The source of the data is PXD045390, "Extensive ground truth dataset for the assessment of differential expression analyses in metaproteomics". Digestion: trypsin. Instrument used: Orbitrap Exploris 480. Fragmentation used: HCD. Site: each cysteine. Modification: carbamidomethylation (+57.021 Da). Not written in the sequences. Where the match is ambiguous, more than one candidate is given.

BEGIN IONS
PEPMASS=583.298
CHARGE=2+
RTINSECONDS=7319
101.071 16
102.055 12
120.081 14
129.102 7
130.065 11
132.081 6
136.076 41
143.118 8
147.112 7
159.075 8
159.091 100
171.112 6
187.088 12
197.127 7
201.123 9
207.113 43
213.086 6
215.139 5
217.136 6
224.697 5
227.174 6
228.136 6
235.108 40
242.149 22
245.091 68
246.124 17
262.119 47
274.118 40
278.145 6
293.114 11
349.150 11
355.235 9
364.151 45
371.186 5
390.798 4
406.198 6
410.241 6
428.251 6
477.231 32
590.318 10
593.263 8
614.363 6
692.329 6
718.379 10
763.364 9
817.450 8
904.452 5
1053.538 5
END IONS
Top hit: AYEILQVSWG
Conf.: confident
Modified residues: none
Calculated monoisotopic mass: 1164.5815 Da
Backbone bonds with an ion: 7 of 9
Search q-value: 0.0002
Measured neutral mass: 1164.581 Da
Assignments: 101.071: immonium Q, 102.055: immonium E, 136.076: immonium Y, 159.091: immonium W, 207.113: a2, 227.174: int. IL, 228.136: int. QV, 235.108: b2, 242.149: int. LQ, 246.124: int. SW-CO, 262.119: y2, 274.118: int. SW, 293.114: int. YE, 349.150: y3, 355.235: int. ILQ, 364.151: b3, 406.198: int. YEI, 428.251: int. LQVS, 477.231: b4, 590.318: b5, 718.379: b6, 817.450: b7